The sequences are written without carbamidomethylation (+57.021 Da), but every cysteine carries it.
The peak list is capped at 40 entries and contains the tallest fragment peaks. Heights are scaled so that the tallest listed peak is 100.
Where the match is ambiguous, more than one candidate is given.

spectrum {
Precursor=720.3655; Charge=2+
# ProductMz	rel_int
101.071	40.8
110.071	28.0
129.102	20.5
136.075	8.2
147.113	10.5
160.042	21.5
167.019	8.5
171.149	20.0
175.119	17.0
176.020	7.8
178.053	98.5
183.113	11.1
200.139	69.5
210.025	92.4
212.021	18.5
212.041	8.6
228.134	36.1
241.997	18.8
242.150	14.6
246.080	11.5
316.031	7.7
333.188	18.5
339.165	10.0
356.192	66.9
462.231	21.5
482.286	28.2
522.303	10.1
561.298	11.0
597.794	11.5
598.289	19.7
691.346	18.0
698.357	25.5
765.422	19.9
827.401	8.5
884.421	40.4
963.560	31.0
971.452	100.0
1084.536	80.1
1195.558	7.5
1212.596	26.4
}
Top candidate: NLQLSGEHVEASR [0.99]
PTMs: none; Mass error: -0.0 ppm; Explained intensity: 58%; Backbone bonds with an ion: 10 of 12; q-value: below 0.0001; Neutral mass: 1438.716 Da
Interpreted peaks: [(101.071, "immonium Q"), (110.071, "immonium H"), (175.119, "y1"), (200.139, "a2"), (228.134, "b2"), (242.150, "internal LQ"), (333.188, "y3"), (339.165, "b3-NH3"), (356.192, "b3"), (462.231, "y4"), (561.298, "y5"), (597.794, "y11-H2O++"), (598.289, "y11-NH3++"), (698.357, "y6"), (827.401, "y7"), (884.421, "y8"), (971.452, "y9"), (1084.536, "y10"), (1195.558, "y11-NH3"), (1212.596, "y11")]

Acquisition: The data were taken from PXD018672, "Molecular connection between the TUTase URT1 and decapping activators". The sample under study is from Arabidopsis thaliana. The proteins were cleaved with trypsin.